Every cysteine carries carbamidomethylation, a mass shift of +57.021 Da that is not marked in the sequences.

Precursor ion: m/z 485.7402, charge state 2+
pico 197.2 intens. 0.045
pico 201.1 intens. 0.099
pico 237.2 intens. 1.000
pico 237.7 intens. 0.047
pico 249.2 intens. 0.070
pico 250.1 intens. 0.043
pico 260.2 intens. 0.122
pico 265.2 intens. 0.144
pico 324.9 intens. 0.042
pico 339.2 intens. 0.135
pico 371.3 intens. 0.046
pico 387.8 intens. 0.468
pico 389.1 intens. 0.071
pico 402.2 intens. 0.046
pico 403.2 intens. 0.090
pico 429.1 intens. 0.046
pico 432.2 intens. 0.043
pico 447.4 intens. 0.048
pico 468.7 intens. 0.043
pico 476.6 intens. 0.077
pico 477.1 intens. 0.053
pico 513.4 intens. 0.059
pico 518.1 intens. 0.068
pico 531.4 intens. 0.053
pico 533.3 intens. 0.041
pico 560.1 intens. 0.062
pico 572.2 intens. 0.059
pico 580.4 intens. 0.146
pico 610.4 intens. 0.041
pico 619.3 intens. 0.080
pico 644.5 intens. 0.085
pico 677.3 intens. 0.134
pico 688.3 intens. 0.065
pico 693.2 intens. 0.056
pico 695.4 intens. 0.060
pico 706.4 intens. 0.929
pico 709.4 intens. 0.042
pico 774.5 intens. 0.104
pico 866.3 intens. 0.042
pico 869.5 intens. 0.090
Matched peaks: 260.2 y(2) +LK | 389.1 y(3) +E | 619.3 y(5) +TE | 706.4 y(6) +S | 869.5 y(7) +Y | 265.2 b(2) +TY | 371.3 y(3)-H2O | 688.3 y(6)-H2O | 693.2 b(6)-H2O | 237.2 a(2)
Call: TYSTEELK, 0.99
Share of listed intensity explained: 52%
Bonds covered: 5 of 7
Source protein: E3 ubiquitin-protein ligase RNF213 (Rnf213, E9Q555)
Residues: 1542-1549
Species: Mus musculus
Residues the ladder does not order: T4-E5, L7-K8

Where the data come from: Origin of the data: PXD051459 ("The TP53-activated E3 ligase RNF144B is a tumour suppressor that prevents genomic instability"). The sample was prepared from Mus musculus. Sample conditions: material: oncogene-expressing (E1A, HRas G12V) mouse embryonic fibroblasts; genotype: Rnf144b knockdown (shRNA); medium: DMEM with 10% FBS. Proteolytic enzyme: trypsin. Instrument used: Orbitrap Eclipse. Fragmentation used: HCD. Expect fragment mass errors of up to 0.5 m/z.